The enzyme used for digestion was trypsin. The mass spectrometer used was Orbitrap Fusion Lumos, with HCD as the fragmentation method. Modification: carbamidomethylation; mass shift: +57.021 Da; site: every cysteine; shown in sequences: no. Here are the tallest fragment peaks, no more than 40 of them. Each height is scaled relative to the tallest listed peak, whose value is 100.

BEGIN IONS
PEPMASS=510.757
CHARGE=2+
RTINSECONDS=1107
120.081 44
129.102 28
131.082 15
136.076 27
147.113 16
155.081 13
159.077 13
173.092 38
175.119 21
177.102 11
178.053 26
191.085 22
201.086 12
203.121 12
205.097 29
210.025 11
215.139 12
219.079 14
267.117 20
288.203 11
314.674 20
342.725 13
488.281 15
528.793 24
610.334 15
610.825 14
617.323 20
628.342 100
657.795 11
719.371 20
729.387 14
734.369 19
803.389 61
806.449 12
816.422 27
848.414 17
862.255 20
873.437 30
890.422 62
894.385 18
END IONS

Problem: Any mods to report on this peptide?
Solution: None.

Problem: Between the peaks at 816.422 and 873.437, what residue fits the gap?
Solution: The spacing of 57.015 matches glycine (G), whose residue mass is 57.021.

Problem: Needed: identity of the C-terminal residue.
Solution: Arginine, R.

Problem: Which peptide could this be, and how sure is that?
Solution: FGSTPVQER, 0.99

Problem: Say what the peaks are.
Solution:
m/z 120.081: immonium F
m/z 175.119: y1
m/z 177.102: a2
m/z 205.097: b2
m/z 314.674: y5^2
m/z 610.334: y5-18
m/z 628.342: y5
m/z 729.387: y6
m/z 816.422: y7
m/z 873.437: y8
Further peaks fit a co-eluting peptide: MSGEEAEIR (2+, m/z 511.23): b2 219.079, y2 288.203, y4 488.281, y5 617.323, y7 803.389, y8 890.422